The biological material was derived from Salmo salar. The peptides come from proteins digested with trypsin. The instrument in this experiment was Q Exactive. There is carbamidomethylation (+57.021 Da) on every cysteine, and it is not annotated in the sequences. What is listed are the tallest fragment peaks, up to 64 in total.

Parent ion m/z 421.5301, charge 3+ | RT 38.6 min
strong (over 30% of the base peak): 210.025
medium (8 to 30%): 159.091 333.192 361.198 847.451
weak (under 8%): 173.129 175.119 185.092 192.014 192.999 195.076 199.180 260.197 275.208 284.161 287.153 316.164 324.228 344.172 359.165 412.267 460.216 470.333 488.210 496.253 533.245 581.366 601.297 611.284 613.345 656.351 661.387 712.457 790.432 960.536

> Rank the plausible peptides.
  SDRELEGDWR, 99%

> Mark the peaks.
m/z 159.091: imm(W)
m/z 175.119: y1
m/z 344.172: y2-NH3
m/z 359.165: b3
m/z 361.198: y2
m/z 460.216: a4
m/z 488.210: b4
m/z 533.245: y4
m/z 601.297: b5

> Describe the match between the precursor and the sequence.
By calculation the m/z is 421.5302, which means an error of -0.2 ppm.

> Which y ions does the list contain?
y1, y2 and y4.

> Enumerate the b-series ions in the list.
b3, b4 and b5.